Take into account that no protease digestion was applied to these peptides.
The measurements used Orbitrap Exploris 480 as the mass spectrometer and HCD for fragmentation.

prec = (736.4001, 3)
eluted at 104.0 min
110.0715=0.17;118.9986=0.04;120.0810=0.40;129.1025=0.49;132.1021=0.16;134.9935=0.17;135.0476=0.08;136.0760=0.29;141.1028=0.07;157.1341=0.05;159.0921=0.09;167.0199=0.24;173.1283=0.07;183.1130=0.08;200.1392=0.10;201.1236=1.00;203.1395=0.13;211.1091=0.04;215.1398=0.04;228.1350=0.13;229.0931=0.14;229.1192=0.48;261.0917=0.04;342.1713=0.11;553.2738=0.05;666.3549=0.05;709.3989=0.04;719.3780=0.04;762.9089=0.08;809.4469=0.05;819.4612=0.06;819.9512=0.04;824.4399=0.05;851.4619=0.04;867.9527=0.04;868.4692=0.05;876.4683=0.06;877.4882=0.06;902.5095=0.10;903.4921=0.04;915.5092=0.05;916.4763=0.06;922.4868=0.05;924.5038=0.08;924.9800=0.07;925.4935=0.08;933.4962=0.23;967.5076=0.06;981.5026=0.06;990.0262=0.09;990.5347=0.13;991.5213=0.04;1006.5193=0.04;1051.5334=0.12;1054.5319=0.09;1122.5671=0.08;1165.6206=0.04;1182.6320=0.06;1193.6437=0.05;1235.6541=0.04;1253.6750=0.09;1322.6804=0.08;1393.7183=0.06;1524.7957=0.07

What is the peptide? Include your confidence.
1) DLINNLGTIAKSGTKAFMEAL - 0.90

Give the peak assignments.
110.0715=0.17 [unassigned];118.9986=0.04 [unassigned];120.0810=0.40 [imm F];129.1025=0.49 [unassigned];132.1021=0.16 [y1];134.9935=0.17 [unassigned];135.0476=0.08 [unassigned];136.0760=0.29 [unassigned];141.1028=0.07 [unassigned];157.1341=0.05 [unassigned];159.0921=0.09 [unassigned];167.0199=0.24 [unassigned];173.1283=0.07 [unassigned];183.1130=0.08 [unassigned];200.1392=0.10 [internal AK];201.1236=1.00 [a2];203.1395=0.13 [y2];211.1091=0.04 [b2-H2O];215.1398=0.04 [internal TI];228.1350=0.13 [internal IN];229.0931=0.14 [internal NN];229.1192=0.48 [b2];261.0917=0.04 [internal ME];342.1713=0.11 [unassigned];553.2738=0.05 [unassigned];666.3549=0.05 [b6-NH3];709.3989=0.04 [unassigned];719.3780=0.04 [unassigned];762.9089=0.08 [y15(2+)];809.4469=0.05 [unassigned];819.4612=0.06 [y16(2+)];819.9512=0.04 [unassigned];824.4399=0.05 [unassigned];851.4619=0.04 [unassigned];867.9527=0.04 [y17-NH3(2+)];868.4692=0.05 [unassigned];876.4683=0.06 [y17(2+)];877.4882=0.06 [unassigned];902.5095=0.10 [unassigned];903.4921=0.04 [unassigned];915.5092=0.05 [unassigned];916.4763=0.06 [unassigned];922.4868=0.05 [unassigned];924.5038=0.08 [y18-H2O(2+)];924.9800=0.07 [y18-NH3(2+)];925.4935=0.08 [unassigned];933.4962=0.23 [y18(2+)];967.5076=0.06 [y9];981.5026=0.06 [y19-NH3(2+)];990.0262=0.09 [y19(2+)];990.5347=0.13 [y19(2+) iso1];991.5213=0.04 [unassigned];1006.5193=0.04 [unassigned];1051.5334=0.12 [unassigned];1054.5319=0.09 [y10];1122.5671=0.08 [unassigned];1165.6206=0.04 [unassigned];1182.6320=0.06 [y11];1193.6437=0.05 [unassigned];1235.6541=0.04 [y12-H2O];1253.6750=0.09 [y12];1322.6804=0.08 [unassigned];1393.7183=0.06 [unassigned];1524.7957=0.07 [y15]

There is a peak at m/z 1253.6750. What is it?
The ion at m/z 1253.6750 is y12, corresponding to the last 12 residues (AKSGTKAFMEAL), charge 1+.

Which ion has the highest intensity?
m/z 201.1236 is labelled a2, which refers to the first 2 residues (DL), charge 1+, minus CO.

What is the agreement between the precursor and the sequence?
Theoretical m/z = 736.3962, thus error = +5.3 ppm.